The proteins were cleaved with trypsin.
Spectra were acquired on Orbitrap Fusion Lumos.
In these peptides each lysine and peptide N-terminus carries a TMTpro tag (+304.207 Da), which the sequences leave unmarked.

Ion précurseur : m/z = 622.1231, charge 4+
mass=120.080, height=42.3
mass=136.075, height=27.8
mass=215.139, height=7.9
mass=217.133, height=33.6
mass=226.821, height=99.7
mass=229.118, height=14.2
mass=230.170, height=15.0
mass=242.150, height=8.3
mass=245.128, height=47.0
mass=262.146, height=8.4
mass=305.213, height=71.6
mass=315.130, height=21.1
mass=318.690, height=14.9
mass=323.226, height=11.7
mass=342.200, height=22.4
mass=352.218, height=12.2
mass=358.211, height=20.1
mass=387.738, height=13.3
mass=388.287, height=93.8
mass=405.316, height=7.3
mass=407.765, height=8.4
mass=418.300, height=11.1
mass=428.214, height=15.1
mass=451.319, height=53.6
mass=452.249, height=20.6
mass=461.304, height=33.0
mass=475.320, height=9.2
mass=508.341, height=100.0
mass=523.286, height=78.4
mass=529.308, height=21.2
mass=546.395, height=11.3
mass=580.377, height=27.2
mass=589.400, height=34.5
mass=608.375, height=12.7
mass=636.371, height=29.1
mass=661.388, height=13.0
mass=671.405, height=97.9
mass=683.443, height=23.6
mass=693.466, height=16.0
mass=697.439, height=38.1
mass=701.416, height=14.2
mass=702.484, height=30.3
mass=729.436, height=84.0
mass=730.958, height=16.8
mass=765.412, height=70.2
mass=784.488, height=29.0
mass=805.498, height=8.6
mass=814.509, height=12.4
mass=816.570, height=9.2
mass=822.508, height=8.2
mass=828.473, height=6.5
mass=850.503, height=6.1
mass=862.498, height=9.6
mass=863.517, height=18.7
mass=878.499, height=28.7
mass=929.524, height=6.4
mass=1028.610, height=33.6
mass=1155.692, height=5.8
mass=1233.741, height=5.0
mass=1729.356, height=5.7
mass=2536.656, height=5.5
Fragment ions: 120.08 [F immonium], 136.08 [Y immonium], 217.13 [int(PF-CO)], 245.13 [int(PF)], 305.21 [intact tag], 358.21 [int(PFI)], 451.32 [y1], 452.25 [b1], 508.34 [y2], 523.29 [b2], 580.38 [int(FK)], 608.38 [a3], 636.37 [b3], 671.41 [y3], 693.47 [int(LFK)], 701.42 [b4-CH4SO], 729.44 [b7^2], 730.96 [y7^2], 765.41 [b4], 784.49 [y4], 822.51 [int(ELFK)], 850.50 [a5], 878.50 [b5], 1028.61 [y6]
Match: M[+15.9949]ALELFKPFIYGK
Estimated confidence: 0.99
Other possibilities: none in contention
Chemical formula: C101[13C]21H192N18[15N]6O27S
Mass error: -0.1 ppm
Cleavages seen: 11 of 12
Order not shown by the fragments: P8-F9